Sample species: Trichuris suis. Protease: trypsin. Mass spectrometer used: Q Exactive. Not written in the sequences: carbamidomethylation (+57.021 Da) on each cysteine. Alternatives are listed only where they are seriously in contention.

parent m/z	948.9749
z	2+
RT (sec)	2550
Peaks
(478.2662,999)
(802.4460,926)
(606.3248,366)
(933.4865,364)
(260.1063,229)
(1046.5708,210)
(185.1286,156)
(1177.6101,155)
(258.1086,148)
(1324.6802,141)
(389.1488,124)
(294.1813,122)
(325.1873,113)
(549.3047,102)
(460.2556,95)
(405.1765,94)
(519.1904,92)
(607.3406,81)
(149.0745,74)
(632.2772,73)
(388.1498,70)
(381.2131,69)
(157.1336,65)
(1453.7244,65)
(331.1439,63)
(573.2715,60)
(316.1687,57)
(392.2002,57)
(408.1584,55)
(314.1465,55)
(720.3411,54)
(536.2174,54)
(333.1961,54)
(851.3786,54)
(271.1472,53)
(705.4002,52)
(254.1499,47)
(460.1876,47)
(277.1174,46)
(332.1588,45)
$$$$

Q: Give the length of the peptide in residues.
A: 17 amino acid residues.

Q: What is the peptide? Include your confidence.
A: LAMQEFMLMPVGAPSFK
Assignment confidence: high

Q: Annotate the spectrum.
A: 478.2662 (y4), 802.4460 (y8), 606.3248 (y6), 933.4865 (y9), 260.1063 (int. MQ), 1046.5708 (y10), 185.1286 (b2), 1177.6101 (y11), 258.1086 (int. QE), 1324.6802 (y12), 389.1488 (int. MQE), 294.1813 (y2), 325.1873 (int. PVGA), 549.3047 (y5), 460.2556 (y4-H2O), 405.1765 (int. QEF), 381.2131 (y3), 157.1336 (a2), 1453.7244 (y13), 331.1439 (int. AMQ), 573.2715 (b5), 316.1687 (b3), 392.2002 (int. FML), 408.1584 (int. EFM), 720.3411 (b6), 536.2174 (int. MQEF), 851.3786 (b7), 705.4002 (y7), 254.1499 (int. PVG), 460.1876 (int. AMQE), 277.1174 (int. EF), 332.1588 (int. PSF)

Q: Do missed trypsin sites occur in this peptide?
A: No missed cleavages.

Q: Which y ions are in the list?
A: y2, y3, y4, y5, y6, y7, y8, y9, y10, y11, y12 and y13.

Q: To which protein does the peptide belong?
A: Enolase (M513_09564, A0A085LX43), residues 229 to 245; the same sequence is also encoded elsewhere (other genes: 1).